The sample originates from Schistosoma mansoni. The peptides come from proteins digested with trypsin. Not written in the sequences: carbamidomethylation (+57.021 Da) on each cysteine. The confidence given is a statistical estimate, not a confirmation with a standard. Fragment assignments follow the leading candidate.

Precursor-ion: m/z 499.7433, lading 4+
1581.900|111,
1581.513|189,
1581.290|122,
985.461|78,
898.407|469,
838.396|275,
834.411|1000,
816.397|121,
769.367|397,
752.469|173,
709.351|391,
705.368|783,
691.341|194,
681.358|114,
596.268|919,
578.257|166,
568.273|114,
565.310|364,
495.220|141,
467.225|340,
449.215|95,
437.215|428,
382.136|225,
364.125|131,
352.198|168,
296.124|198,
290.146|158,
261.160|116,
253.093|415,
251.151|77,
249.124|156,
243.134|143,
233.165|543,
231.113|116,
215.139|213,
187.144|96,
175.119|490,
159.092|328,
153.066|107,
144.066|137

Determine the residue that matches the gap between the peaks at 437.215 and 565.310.
For a gap of 128.095, the match is lysine (K), with residue mass 128.095.

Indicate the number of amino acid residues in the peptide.
Its length is 16 residues.

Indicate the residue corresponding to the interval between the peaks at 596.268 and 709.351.
A residue mass of 113.084, that of leucine or isoleucine (L/I), matches the observed gap of 113.083.

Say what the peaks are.
ion	m/z
y7-CH4SO	834.411
b5	596.268
y6-CH4SO	705.368
internal-FI-CO	233.165
y1	175.119
y7	898.407
y3	437.215
internal-HD	253.093
y6	769.367
b6	709.351
y4	565.310
b4	467.225
b7	838.396
internal-HDE	382.136
b2	215.139
b6-H2O	691.341
b3	352.198
b5-H2O	578.257
y2	290.146
internal-EL	243.134
internal-LHDE	495.220
internal-HDE-H2O	364.125
internal-FI	261.160
a6	681.358
a5	568.273
a2	187.144
b4-H2O	449.215
b8	985.461
internal-LH	251.151

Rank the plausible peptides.
TLHDELEFIEGM[Oxidation]KFDR
Conf.: very strong, 99%

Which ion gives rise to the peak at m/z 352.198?
The m/z 352.198 peak is b3, meaning the first 3 residues (TLH), charge 1+.

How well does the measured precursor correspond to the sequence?
Calc. m/z 499.7425, error +1.7 ppm.

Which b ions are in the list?
b2, b3, b4, b5, b6, b7 and b8.

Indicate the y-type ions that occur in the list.
y1, y2, y3, y4, y6 and y7.